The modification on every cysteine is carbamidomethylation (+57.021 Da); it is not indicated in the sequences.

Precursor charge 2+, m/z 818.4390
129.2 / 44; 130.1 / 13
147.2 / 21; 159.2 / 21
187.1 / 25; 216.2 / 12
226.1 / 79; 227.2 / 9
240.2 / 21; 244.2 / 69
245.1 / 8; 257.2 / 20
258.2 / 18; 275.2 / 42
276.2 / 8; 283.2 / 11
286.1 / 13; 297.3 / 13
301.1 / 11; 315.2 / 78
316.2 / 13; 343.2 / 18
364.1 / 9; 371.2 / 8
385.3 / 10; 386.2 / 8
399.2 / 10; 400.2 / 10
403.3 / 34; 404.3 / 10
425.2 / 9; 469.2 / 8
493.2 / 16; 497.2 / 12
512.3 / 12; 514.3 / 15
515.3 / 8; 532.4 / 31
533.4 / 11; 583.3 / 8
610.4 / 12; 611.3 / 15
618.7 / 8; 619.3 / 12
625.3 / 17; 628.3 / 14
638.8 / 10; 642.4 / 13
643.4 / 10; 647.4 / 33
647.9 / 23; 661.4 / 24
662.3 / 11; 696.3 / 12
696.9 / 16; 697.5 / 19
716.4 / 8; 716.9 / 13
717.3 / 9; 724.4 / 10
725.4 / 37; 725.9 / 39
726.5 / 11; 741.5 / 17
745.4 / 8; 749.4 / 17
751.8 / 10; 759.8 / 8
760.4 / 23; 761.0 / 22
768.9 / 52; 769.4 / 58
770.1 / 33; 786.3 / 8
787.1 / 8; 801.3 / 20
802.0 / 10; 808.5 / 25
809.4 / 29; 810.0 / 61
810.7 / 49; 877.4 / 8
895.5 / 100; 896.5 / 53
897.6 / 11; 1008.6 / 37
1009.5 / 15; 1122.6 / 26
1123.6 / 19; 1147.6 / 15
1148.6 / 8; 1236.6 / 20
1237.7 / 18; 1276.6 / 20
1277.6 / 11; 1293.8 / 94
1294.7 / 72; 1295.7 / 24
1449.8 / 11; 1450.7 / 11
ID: VSGVGNNISFEEKKK (prob. 99%)
Modifications: none | Error: +0.4 ppm | Backbone bonds with an ion: 14 of 14 | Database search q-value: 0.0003 | Residues whose order the peaks leave open: none
Peak annotations: 895.5 -> y7 | 1293.8 -> y11 | 226.1 -> b3-H2O | 315.2 -> a4 | 1294.7 -> y11 isotope | 244.2 -> b3 | 896.5 -> y7 isotope | 768.9 -> y14 2+ | 275.2 -> y2 | 1008.6 -> y8 | 725.4 -> y13 2+ | 403.3 -> y3 | 647.4 -> y11 2+ | 532.4 -> y4 | 809.4 -> p-H2O 2+ | 1122.6 -> y9 | 808.5 -> y6 | 187.1 -> b2 | 661.4 -> y5 | 159.2 -> a2 | 147.2 -> y1 | 1236.6 -> y10 | 1276.6 -> y11-NH3 | 257.2 -> y2-H2O | 1123.6 -> y9 isotope | 343.2 -> b4 | 1237.7 -> y10 isotope | 741.5 -> b8 | 696.9 -> y12 2+ | 611.3 -> b7-NH3 | 514.3 -> b6 | 1009.5 -> y8 isotope | 628.3 -> b7 | 216.2 -> a3 | 497.2 -> b6-NH3 | 1449.8 -> y13 | 1450.7 -> y13 isotope | 533.4 -> y4 isotope | 662.3 -> y5 isotope | 1277.6 -> y11-NH3 isotope | 385.3 -> y3-H2O | 404.3 -> y3 isotope | 724.4 -> b8-NH3 | 400.2 -> b5 | 877.4 -> y7-H2O | 716.4 -> y13-H2O 2+ | 618.7 -> y10 2+

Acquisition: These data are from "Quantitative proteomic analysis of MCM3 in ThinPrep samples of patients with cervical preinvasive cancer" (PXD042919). Source organism: Homo sapiens. Digested with trypsin. Fragment m/z values are accurate only to about 0.5.